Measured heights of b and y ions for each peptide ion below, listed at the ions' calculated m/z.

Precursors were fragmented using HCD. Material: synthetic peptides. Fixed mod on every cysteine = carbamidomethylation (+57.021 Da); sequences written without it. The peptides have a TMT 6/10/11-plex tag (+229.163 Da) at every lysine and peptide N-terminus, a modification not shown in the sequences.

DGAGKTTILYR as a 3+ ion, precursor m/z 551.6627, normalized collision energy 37
175.119 98 y1
338.182 9 y2
345.197 24 b1
402.219 7 b2
444.271 13 b5^2
451.266 9 y3
473.256 7 b3
494.795 17 b6^2
545.319 100 b7^2
562.355 2 y7^2
564.350 9 y4
590.866 9 y8^2
601.861 96 b8^2
626.385 9 y9^2
654.896 83 y10^2
658.403 72 b9^2
665.398 7 y5
739.935 39 b10^2
766.446 13 y6

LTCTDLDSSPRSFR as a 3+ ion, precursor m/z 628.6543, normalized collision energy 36
175.119 17 y1
322.187 2 y2
331.690 7 y5^2
343.254 13 b1
375.206 3 y6^2
409.219 6 y3
418.722 100 y7^2
444.302 10 b2
476.236 2 y8^2
532.778 38 y9^2
590.291 2 y10^2
604.333 10 b3
640.815 2 y11^2
662.373 2 y5
705.380 5 b4
720.830 3 y12^2
738.372 1 b11^2
749.405 1 y6
771.354 11 y13^2
781.888 1 b12^2
820.407 50 b5
836.437 6 y7
855.422 5 b13^2
933.491 4 b6
951.464 2 y8
1048.518 25 b7
1064.548 1 y9

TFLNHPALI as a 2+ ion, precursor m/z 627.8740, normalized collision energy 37
245.186 13 y2
331.218 6 b1
413.276 17 y4
421.740 56 b5^2
470.266 17 b6^2
478.286 9 b2
505.785 48 b7^2
562.327 12 b8^2
591.370 18 b3
705.413 100 b4
842.472 36 b5

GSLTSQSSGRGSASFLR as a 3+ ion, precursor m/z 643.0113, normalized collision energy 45
175.119 100 y1
287.192 12 b1
288.203 8 y2
374.224 38 b2
435.271 4 y3
475.762 2 y9^2
487.308 46 b3
522.303 7 y4
562.794 1 y11^2
588.355 31 b4
593.341 6 y5
595.820 2 b10^2
667.847 4 b12^2
670.339 3 y13^2
675.387 15 b5
680.373 10 y6
703.365 6 b13^2
720.863 2 y14^2
737.394 26 y7
746.881 10 b14^2
777.405 2 y15^2
803.446 10 b6
820.416 3 b15^2
820.921 2 y16^2
876.958 4 b16^2
890.478 6 b7
950.517 2 y9
977.510 5 b8
1034.532 4 b9

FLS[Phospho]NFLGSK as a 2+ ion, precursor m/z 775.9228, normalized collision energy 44
376.276 36 y1
377.239 100 b1
463.308 23 y2
490.323 29 b2
520.329 71 y3
633.413 31 y4
780.482 15 y5
894.525 7 y6